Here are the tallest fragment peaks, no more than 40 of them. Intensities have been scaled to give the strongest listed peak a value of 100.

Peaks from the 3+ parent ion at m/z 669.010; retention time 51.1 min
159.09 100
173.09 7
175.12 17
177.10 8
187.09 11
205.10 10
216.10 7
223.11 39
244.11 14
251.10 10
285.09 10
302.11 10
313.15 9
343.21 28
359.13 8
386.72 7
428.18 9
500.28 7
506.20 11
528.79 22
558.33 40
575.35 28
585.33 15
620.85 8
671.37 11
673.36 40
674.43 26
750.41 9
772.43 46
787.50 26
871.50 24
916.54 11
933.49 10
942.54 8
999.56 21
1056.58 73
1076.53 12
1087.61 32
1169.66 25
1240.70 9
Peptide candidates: {"FGWDGTTALGGAVVDSKPAR": "99%"}
Formula: C89H137N25O28; Calculated monoisotopic mass: 2004.0065 Da; Matched intensity: 72%; Cleavages seen: 14 of 19; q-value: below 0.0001; Protein match: Uncharacterized protein (PTTT1_LOCUS34, A0A8J9RYH5); Residues: 49-68; Residues the ladder does not order: F1-G2, W3-D4, G5-T6, S16-K17, P18-A19
Assignments:
175.12	y1
343.21	y3
558.33	y5
673.36	y6
772.43	y7
386.72	y7++
871.50	y8
942.54	y9
999.56	y10
500.28	y10++
1056.58	y11
528.79	y11++
1169.66	y12
585.33	y12++
1240.70	y13
620.85	y13++
671.37	y14++
750.41	y16++
205.10	b2
506.20	b4
187.09	b2-H2O
177.10	a2
173.09	internal-TA
244.11	internal-GW
302.11	internal-WD
359.13	internal-GWD
159.09	imm W

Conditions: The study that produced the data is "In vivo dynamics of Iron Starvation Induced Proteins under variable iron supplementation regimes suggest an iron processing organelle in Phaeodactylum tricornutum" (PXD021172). Source species: Phaeodactylum tricornutum. The study follows the in vivo localisation of fluorescently tagged iron starvation induced proteins in the diatom Phaeodactylum tricornutum under different iron sources and iron status. A global proteomic analysis compared iron-deficient cells with iron-deficient cells exposed to the siderophore-analogue gallium-desferrichrome (Ga(III)-DFCH) to identify cellular responses to siderophores. Experimental condition: material: cells. The digesting enzyme was trypsin. The instrument used was Q Exactive Plus.